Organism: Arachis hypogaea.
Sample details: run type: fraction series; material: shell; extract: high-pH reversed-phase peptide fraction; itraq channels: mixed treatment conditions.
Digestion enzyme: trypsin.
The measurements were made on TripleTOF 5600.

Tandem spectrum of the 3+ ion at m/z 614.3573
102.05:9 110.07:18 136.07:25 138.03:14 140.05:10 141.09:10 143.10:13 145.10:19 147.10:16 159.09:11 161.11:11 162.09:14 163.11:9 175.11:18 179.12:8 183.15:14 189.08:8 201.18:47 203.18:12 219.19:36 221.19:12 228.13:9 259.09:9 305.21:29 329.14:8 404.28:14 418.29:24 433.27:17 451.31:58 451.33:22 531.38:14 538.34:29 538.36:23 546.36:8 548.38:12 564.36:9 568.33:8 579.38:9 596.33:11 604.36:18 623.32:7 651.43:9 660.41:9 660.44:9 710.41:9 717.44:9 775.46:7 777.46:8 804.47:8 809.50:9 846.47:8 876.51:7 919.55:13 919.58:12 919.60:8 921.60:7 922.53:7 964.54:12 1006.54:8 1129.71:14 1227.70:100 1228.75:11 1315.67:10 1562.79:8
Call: (itraq8)-VAELENETSLK(itraq8), 85%; alternatively none of these, 15%
Theoretical neutral mass: 1840.0403 Da | Precursor mass error: +5.3 ppm | Order not fixed by the main ion series: A2-E3, N6-T8, S9-L10
What each peak is:
404.28,b1+
451.31,y1+
604.36,b3+
651.43,y3+
717.44,b4+
846.47,b5+